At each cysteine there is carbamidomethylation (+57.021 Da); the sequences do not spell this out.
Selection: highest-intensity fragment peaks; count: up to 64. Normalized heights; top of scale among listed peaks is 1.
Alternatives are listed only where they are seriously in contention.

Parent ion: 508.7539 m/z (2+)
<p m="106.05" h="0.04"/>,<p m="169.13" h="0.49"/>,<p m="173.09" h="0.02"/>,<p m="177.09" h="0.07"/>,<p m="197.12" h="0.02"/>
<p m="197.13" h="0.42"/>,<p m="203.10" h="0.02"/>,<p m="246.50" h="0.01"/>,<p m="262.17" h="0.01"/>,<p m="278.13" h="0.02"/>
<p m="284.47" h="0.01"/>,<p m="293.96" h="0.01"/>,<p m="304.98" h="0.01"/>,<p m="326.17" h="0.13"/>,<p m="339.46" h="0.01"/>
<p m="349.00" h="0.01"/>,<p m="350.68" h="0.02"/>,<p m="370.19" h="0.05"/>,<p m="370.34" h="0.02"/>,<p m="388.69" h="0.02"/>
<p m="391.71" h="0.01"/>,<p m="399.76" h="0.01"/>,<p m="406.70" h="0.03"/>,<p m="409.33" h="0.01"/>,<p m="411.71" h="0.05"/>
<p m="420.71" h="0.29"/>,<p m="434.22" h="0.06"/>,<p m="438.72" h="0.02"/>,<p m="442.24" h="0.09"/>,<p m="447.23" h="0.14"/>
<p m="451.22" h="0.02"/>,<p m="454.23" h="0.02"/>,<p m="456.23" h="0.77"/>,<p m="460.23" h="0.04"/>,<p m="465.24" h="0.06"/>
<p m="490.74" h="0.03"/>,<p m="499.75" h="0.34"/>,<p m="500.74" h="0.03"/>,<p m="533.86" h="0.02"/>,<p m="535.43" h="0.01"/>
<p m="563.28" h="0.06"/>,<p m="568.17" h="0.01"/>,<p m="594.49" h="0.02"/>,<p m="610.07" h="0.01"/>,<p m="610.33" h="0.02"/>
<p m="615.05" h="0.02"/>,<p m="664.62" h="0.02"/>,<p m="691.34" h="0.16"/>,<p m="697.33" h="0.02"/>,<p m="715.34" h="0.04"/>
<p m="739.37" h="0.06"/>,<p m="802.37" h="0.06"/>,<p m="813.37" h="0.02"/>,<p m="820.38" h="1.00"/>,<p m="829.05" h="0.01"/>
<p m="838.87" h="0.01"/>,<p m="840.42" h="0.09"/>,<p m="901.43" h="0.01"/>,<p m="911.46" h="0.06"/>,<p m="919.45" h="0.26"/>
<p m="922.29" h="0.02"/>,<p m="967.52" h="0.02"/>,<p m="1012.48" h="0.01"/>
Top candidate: PVEQRETAS (prob. 0.99)
Mods: none
Chemical formula: C41H69N13O17
Theoretical neutral mass: 1015.4934 Da
Error: -0.2 ppm
Intensity explained: 85%
Observed mass: 1015.493 Da
Annotated peaks:
106.05 y1
169.13 a2
173.09 int TA
177.09 y2
197.13 b2
278.13 y3
326.17 b3
370.19 b6(2+)
411.71 b7-18(2+)
420.71 b7(2+)
447.23 b8-18(2+)
451.22 y8-18(2+)
454.23 b4
456.23 b8(2+)
460.23 y8(2+)
499.75 precursor-18(2+)
563.28 y5
610.33 b5
691.34 y6
739.37 b6
802.37 y7-18
820.38 y7
840.42 b7
901.43 y8-18
911.46 b8
919.45 y8

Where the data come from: The sample: run type: standard. Precursor fragmentation: HCD. Source: synthetic peptides.